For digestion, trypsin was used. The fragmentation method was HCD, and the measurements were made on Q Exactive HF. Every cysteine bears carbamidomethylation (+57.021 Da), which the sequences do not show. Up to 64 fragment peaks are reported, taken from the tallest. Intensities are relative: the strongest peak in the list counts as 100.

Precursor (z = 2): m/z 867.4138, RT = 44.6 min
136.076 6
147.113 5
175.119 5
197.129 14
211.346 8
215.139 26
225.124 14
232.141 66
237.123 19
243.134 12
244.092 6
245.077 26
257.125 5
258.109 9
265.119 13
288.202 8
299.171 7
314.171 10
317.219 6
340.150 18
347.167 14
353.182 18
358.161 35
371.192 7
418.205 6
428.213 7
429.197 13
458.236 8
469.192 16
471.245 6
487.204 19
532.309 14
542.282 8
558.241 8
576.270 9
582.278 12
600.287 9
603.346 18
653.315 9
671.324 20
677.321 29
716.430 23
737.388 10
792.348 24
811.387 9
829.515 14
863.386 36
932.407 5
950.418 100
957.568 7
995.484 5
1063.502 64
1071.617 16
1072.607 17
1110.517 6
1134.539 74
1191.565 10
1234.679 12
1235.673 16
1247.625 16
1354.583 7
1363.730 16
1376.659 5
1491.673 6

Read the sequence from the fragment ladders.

The precursor is at m/z 867.4138, its charge is 2+, and its neutral mass is 1732.813 Da.

The y ladder begins at 19.018 (water plus a proton) and is read from the C-terminus:
y1 175.119: +156.101 = R
y2 232.141: +57.022 = G
y3 347.167: +115.026 = a gap consistent with D
y4 418.205: +71.038 = A
y6 576.270: +158.065 = possibly A + S, or G + T (order not shown)
y7 677.321: +101.051 = T
y8 792.348: +115.027 = D
y9 863.386: +71.038 = A
y10 950.418: +87.032 = S
y11 1063.502: +113.084 = L/I
y12 1134.539: +71.037 = A
y13 1247.625: +113.086 = L/I
y14 1376.659: +129.034 = E
From the final y ion to the whole peptide (MH+): 357.16 = an unread stretch

Start at 1.007 (a proton) and follow the b series from the N-terminus:
b2 243.134: +242.127 = possibly E + L/I, or K + N (order not shown)
b3 358.161: +115.027 = D
b4 487.204: +129.043 = E
b5 600.287: +113.083 = L/I
b6 671.324: +71.037 = A

Result: [242.127]DELALSADT[158.065]A[115.026]GR, incomplete where a mass is shown. L stands for leucine or isoleucine, which have the same mass.

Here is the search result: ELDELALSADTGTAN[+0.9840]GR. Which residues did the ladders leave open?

EL weighs 242.127, for the gap of 242.127.
GT weighs 158.069, for the gap of 158.065.
N[+0.9840] weighs 115.027, for the gap of 115.026.
Its calculated mass is 1732.812 Da, and the precursor gives 1732.813.

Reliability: confident
Fragment assignments: 175.119 -> y1; 232.141 -> y2; 347.167 -> y3; 418.205 -> y4; 576.270 -> y6; 677.321 -> y7; 792.348 -> y8; 863.386 -> y9; 950.418 -> y10; 1063.502 -> y11; 1134.539 -> y12; 1247.625 -> y13; 1376.659 -> y14; 243.134 -> b2; 358.161 -> b3; 487.204 -> b4; 600.287 -> b5; 671.324 -> b6; 932.407 -> y10-H2O; 225.124 -> b2-H2O; 340.150 -> b3-H2O; 469.192 -> b4-H2O; 582.278 -> b5-H2O; 653.315 -> b6-H2O; 215.139 -> a2; 244.092 -> internal AN[+0.9840]G; 245.077 -> internal DE; 314.171 -> internal ELA; 429.197 -> internal DELA; 471.245 -> internal LDEL